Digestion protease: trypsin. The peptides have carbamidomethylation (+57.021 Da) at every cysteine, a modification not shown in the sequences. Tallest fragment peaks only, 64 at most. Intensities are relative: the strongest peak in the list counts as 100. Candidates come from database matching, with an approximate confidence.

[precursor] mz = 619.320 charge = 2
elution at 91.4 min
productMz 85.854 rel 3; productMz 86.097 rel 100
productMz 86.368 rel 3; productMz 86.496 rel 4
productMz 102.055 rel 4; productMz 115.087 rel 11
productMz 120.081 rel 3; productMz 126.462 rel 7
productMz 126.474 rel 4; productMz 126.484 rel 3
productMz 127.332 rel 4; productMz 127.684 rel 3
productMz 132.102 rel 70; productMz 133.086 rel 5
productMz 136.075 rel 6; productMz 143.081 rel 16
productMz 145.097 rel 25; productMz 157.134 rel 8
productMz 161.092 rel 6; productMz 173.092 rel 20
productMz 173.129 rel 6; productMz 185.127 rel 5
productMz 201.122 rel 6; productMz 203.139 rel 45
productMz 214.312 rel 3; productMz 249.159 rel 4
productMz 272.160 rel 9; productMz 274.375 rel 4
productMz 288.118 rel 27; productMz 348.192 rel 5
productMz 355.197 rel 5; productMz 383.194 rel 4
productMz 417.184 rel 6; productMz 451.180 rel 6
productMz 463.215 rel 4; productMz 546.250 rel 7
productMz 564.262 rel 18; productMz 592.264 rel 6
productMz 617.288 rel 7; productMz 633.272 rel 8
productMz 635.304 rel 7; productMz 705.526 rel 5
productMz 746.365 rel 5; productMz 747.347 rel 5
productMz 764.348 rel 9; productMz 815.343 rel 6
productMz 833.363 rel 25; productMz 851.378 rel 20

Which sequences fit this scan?
TADYLAESLAAL
Assignment confidence: 0.99

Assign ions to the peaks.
[(86.097, "Imm-L/I"), (132.102, "y1"), (203.139, "y2"), (288.118, "b3"), (145.097, "a2"), (833.363, "b8-18"), (851.378, "b8"), (173.092, "b2"), (564.262, "b5"), (143.081, "internal AA"), (115.087, "internal AA-28"), (272.160, "internal SLA"), (764.348, "b7"), (617.288, "b6-18"), (546.250, "b5-18"), (635.304, "b6"), (173.129, "internal SL-28"), (451.180, "b4"), (201.122, "internal SL"), (136.075, "Imm-Y"), (185.127, "y2-18"), (348.192, "internal YLA"), (463.215, "internal ADYL"), (102.055, "Imm-E")]